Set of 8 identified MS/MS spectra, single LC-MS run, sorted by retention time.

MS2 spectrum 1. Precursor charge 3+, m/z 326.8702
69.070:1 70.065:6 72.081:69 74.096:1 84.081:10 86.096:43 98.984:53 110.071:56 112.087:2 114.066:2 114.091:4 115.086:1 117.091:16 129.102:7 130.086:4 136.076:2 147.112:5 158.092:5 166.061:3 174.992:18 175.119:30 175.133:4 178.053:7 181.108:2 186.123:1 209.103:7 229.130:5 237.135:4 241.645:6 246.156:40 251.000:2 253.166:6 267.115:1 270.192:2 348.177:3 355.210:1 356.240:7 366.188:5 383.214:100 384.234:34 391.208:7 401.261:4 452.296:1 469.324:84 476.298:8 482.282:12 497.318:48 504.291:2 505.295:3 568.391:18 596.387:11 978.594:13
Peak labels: 175.119: y1 +R, 246.156: y2 +A, 383.214: y3 +H, 482.282: y4 +V, 241.645: y4 2+, 355.210: y7 2+ +GGI, 270.192: b2 +LR, 384.234: b4 +GG, 497.318: b5 +I, 596.387: b6 +V, 158.092: y1-NH3, 229.130: y2-NH3, 366.188: y3-NH3, 253.166: b2-NH3, 356.240: a4, 469.324: a5, 568.391: a6, 978.594: parent, 181.108: internal-HA-CO, 209.103: internal-HA, 237.135: internal-VH, 72.081: imm. V, 86.096: imm. L/I, 110.071: imm. H, 112.087: imm. R-NH3
Ranking: {"LRGGIVHAR": 0.99}

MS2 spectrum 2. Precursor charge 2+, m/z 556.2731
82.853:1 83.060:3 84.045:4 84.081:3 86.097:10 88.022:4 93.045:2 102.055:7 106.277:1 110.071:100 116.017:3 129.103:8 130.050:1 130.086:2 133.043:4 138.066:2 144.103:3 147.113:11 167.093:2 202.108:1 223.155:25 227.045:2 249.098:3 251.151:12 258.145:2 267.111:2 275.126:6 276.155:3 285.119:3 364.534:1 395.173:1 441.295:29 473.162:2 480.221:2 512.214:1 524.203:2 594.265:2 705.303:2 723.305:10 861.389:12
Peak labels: 147.113: y1 +K, 276.155: y2 +E, 861.389: y7, 251.151: b2 +HI, 480.221: b4 +ND, 594.265: b5 +N, 723.305: b6 +E, 129.103: y1-H2O, 130.086: y1-NH3, 258.145: y2-H2O, 705.303: b6-H2O, 223.155: a2, 473.162: internal-NDNE, 84.045: imm. E-H2O, 84.081: imm. K-NH3, 86.097: imm. L/I, 102.055: imm. E, 110.071: imm. H
Ranking: {"HINDNELEK": 0.99}
Organism: Helicobacter pylori

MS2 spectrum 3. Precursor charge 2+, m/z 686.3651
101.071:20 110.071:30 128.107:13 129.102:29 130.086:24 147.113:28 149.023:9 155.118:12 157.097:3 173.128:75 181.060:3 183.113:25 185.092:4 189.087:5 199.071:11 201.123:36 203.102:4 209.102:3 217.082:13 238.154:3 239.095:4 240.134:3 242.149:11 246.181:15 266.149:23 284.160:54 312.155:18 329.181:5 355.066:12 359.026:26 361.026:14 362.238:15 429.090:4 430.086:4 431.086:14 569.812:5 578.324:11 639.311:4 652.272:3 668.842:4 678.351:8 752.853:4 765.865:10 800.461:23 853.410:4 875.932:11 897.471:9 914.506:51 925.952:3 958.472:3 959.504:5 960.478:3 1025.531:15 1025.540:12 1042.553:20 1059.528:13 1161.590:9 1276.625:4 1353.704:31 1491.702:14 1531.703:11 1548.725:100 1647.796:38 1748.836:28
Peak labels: 147.113: y1 +K, 362.238: y3 +SK, 800.461: y7, 914.506: y8 +N, 1042.553: y9 +Q, 578.324: y10 2+ +L, 217.082: b2 +ES, 129.102: y1-H2O, 130.086: y1-NH3, 897.471: y8-NH3, 1025.540: y9-NH3, 569.812: y10-NH3 2+, 199.071: b2-H2O, 312.155: b3-H2O, 189.087: a2, 329.181: internal-SLQ, 101.071: imm. Q
Ranking: {"ESLQNNPNLSKK": 0.99}
Organism: Helicobacter pylori

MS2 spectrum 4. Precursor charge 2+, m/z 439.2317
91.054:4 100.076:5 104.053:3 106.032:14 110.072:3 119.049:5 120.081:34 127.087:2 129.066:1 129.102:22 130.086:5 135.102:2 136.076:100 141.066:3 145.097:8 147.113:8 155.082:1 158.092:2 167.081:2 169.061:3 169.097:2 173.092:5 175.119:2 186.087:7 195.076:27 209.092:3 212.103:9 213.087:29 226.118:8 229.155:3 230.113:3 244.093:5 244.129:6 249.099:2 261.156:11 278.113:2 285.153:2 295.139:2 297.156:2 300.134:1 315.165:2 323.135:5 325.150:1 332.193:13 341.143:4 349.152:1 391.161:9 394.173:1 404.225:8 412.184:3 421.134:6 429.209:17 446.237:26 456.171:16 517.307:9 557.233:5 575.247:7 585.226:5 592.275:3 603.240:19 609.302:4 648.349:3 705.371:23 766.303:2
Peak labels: 175.119: y1 +R, 404.225: y3 +TQ, 517.307: y4 +L, 648.349: y5 +M, 705.371: y6 +G, 173.092: b2 +AT, 230.113: b3 +G, 158.092: y1-NH3, 155.082: b2-H2O, 212.103: b3-H2O, 145.097: a2, 104.053: imm. M
Ranking: {"ATGMLTQR": 0.90}
Organism: Helicobacter pylori

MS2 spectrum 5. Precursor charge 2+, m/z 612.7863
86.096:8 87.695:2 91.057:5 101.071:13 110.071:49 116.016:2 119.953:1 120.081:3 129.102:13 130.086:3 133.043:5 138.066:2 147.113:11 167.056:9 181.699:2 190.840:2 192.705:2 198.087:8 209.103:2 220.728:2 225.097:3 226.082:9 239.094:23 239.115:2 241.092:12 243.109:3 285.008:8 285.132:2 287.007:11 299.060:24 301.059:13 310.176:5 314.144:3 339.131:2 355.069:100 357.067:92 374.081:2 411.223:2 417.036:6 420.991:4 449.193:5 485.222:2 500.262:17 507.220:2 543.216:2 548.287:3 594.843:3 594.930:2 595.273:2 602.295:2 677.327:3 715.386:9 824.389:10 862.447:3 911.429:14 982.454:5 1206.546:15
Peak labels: 147.113: y1 +K, 310.176: y2 +Y, 411.223: y3 +T, 548.287: y4 +H, 677.327: y5 +E, 824.389: y6 +F, 911.429: y7 +S, 982.454: y8 +A, 243.109: b2 +QN, 314.144: b3 +A, 129.102: y1-H2O, 130.086: y1-NH3, 225.097: b2-H2O, 226.082: b2-NH3, 449.193: b8-H2O 2+, 101.071: a1, 110.071: imm. H, 120.081: imm. F
Ranking: {"QNASFEHTYK": 0.99}
Organism: Helicobacter pylori

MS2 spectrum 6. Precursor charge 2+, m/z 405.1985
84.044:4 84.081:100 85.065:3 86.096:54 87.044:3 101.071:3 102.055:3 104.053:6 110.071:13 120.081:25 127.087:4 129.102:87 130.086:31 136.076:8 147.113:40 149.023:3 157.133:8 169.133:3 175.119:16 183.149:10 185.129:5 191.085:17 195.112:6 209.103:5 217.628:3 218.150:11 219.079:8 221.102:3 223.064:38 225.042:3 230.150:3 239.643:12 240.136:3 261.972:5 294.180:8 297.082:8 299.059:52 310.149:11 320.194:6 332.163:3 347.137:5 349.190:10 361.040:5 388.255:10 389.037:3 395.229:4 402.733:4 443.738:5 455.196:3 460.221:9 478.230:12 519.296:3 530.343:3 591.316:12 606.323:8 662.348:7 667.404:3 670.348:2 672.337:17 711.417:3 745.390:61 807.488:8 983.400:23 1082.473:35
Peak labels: 147.113: y1 +K, 218.150: y2 +A, 349.190: y3 +M, 478.230: y4 +E, 591.316: y5 +L, 662.348: y6 +A, 219.079: b2 +M(+15.99)A, 332.163: b3 +L, 129.102: y1-H2O, 130.086: y1-NH3, 460.221: y4-H2O, 191.085: a2, 84.044: imm. E-H2O, 84.081: imm. K-NH3, 86.096: imm. L/I, 102.055: imm. E, 104.053: imm. M
Ranking: {"M(+15.99)ALEMAK": 0.99}

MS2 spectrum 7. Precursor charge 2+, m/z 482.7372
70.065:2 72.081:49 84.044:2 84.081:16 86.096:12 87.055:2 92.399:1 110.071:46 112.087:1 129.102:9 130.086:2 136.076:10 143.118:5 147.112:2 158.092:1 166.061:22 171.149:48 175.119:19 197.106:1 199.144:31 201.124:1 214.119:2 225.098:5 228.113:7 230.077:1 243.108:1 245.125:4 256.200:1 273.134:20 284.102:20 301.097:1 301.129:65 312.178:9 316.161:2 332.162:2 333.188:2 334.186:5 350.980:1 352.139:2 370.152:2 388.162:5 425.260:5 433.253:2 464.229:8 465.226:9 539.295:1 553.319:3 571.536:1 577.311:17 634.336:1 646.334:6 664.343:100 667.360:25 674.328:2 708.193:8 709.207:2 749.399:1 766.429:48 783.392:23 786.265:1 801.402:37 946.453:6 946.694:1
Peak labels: 175.119: y1 +R, 333.188: y3 +AS, 464.229: y4 +M, 577.311: y5 +L, 664.343: y6 +S, 801.402: y7 +H, 301.129: b2 +YH, 388.162: b3 +S, 158.092: y1-NH3, 245.125: y2-NH3, 316.161: y3-NH3, 646.334: y6-H2O, 783.392: y7-H2O, 370.152: b3-H2O, 273.134: a2, 201.124: internal-SL, 225.098: internal-HS, 332.162: internal-SLM, 86.096: imm. L/I, 110.071: imm. H, 112.087: imm. R-NH3, 136.076: imm. Y
Ranking: {"YHSLMASR": 0.99}
Likely also present: VVVNQLHR, 2+, precursor 482.79. Ions: 199.144: b2, 312.178: y2, 425.260: y3, 553.319: y4, 667.360: y5, 766.429: y6

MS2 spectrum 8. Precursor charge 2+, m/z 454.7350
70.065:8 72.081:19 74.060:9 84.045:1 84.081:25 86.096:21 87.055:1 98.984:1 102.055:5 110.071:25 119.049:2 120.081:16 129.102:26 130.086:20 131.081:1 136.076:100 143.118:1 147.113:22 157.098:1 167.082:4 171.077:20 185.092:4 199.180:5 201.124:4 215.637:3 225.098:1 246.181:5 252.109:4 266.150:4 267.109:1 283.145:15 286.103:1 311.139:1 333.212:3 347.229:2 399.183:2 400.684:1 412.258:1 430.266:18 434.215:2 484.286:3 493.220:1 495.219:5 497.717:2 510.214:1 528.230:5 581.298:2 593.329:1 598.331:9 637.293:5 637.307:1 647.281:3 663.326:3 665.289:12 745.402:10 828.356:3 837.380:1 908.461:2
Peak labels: 147.113: y1 +K, 347.229: y3 +SL, 484.286: y4 +H, 598.331: y5 +N, 745.402: y6 +F, 311.139: b2 +YF, 129.102: y1-H2O, 130.086: y1-NH3, 581.298: y5-NH3, 283.145: a2, 908.461: parent, 201.124: internal-SL, 225.098: internal-HS, 252.109: internal-NH, 84.081: imm. K-NH3, 86.096: imm. L/I, 87.055: imm. N, 110.071: imm. H, 120.081: imm. F, 136.076: imm. Y
Ranking: {"YFNHSLK": 0.98}
Organism: Helicobacter pylori

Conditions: Experimental condition: organism: Helicobacter pylori. The sample was digested using trypsin.